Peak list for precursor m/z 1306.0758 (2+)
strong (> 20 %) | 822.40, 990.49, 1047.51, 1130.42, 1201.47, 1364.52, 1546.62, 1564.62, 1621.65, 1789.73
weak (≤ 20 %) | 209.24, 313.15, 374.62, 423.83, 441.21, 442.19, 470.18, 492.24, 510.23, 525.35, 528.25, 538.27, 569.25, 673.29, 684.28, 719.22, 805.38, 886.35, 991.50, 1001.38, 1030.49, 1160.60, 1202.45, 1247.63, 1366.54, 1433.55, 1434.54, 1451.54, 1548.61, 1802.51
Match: NSMHVDMADEAYSIGPAPSQQSYL (confidence 99%)
Modified residues: none
Bond coverage: 12 of 23
From protein: Methylcrotonoyl-CoA carboxylase subunit alpha, mitochondrial (MCCC1, Q96RQ3)
Protein's organism: Homo sapiens
Observed mass: 2610.137 Da
Termini: one end was not made by the enzyme
Annotation: 822.40 [y7] | 990.49 [y9] | 1047.51 [y10] | 1160.60 [y11] | 1247.63 [y12] | 470.18 [b4] | 569.25 [b5] | 684.28 [b6] | 886.35 [b8] | 1001.38 [b9] | 1130.42 [b10] | 1201.47 [b11] | 1364.52 [b12] | 1451.54 [b13] | 1564.62 [b14] | 1621.65 [b15] | 1789.73 [b17] | 492.24 [y4-H2O] | 805.38 [y7-NH3] | 1030.49 [y10-NH3] | 1433.55 [b13-H2O] | 1434.54 [b13-NH3] | 1546.62 [b14-H2O] | 442.19 [a4] | 313.15 [int. PSQ] | 441.21 [int. PSQQ]

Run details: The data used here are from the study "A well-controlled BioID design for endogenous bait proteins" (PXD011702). This one is from Homo sapiens. Sample conditions: strain: HCT116; material: cells; treatment: doxorubicin and biotin; dose: doxorubicin 1 µM; biotin 50 µM; time: 24 h; medium: McCoy's 5A with dialyzed FBS; extract: streptavidin enrichment of biotinylated proteins. Proteins were digested with trypsin. The instrument was Q Exactive. Where isotope peaks gave a fragment's charge, it was converted to its singly charged m/z.